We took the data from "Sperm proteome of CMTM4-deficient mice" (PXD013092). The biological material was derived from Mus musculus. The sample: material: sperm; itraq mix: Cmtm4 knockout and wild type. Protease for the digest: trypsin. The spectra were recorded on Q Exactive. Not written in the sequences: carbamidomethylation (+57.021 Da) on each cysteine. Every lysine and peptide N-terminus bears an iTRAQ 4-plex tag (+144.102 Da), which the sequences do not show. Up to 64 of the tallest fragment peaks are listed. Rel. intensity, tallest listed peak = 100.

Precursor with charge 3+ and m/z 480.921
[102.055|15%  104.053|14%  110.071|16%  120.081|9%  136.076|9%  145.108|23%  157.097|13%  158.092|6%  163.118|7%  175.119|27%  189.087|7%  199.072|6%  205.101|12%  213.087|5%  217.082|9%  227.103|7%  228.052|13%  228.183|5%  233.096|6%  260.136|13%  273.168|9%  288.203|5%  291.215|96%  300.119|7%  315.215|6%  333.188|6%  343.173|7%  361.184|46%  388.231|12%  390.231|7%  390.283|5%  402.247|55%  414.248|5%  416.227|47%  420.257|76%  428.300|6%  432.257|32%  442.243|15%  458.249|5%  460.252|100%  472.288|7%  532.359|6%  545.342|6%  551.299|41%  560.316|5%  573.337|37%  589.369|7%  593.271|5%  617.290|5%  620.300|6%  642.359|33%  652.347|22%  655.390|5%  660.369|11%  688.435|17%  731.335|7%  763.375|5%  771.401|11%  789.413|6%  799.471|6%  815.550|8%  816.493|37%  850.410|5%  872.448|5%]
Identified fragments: y1 = 291.22, y2 = 420.26, y3 = 551.30, y4 = 652.35, b1 = 260.14, b2 = 361.18, b3 = 460.25, b4 = 573.34, b5 = 660.37, b6 = 789.41, y2-H2O = 402.25, y5-H2O = 763.38, y6-H2O = 850.41, b2-H2O = 343.17, b3-H2O = 442.24, b5-H2O = 642.36, b6-H2O = 771.40, b7-H2O = 872.45, a2 = 333.19, a3 = 432.26, a4 = 545.34, int SE-CO = 189.09, int SE-H2O = 199.07, int TM-CO = 205.10, int SE = 217.08, int TM = 233.10, E immonium = 102.06, M immonium = 104.05, whole tag = 145.11
Candidate: DTVISETMEK (prob. 99%)
Elemental formula: C55[13C]6H105N13[15N]2O22S
Calculated mass: 1439.7421 Da
Matched intensity: 67%
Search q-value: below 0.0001
Protein's organism: Mus musculus
Measured neutral mass: 1439.741 Da
Order not shown by the fragments: none